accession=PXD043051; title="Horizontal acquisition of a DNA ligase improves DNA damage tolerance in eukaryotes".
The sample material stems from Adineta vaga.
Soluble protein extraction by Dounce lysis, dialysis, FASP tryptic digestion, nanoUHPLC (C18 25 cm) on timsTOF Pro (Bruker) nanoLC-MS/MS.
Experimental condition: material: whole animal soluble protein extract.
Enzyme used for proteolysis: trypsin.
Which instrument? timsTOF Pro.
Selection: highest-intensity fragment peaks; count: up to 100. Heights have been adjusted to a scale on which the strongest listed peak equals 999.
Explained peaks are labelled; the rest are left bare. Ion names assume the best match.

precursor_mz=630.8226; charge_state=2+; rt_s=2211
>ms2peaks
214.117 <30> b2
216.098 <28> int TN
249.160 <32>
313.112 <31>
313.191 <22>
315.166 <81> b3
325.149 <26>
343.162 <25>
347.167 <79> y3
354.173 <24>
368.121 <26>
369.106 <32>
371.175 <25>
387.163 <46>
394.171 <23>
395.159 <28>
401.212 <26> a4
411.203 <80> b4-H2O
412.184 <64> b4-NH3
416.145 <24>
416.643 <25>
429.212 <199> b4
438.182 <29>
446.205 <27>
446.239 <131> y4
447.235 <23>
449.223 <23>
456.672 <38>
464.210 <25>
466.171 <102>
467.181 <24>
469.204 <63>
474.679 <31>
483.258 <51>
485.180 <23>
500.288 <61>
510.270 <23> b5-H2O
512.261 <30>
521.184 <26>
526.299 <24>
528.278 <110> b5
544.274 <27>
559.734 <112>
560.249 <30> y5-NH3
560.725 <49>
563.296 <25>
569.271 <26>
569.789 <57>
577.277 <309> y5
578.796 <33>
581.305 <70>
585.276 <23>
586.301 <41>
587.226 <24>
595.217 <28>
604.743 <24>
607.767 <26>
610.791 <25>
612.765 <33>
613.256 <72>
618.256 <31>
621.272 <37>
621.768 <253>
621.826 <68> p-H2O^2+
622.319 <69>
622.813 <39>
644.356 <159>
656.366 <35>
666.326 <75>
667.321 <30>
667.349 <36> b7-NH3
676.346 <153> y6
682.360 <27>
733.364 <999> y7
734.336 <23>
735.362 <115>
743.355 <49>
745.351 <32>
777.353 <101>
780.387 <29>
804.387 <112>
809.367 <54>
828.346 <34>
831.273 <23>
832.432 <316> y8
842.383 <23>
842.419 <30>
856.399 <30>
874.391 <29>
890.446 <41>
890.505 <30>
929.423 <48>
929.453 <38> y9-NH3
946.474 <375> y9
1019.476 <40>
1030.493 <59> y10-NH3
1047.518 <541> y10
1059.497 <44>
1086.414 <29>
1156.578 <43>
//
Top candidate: NVTNVGVMVGDR [very strong, 99%]
PTMs: none
Chemical formula: C51H89N17O18S
Calculated mass: 1259.6292 Da
Error: +1.1 ppm
Explained intensity: 53%
Precursor neutral mass: 1259.631 Da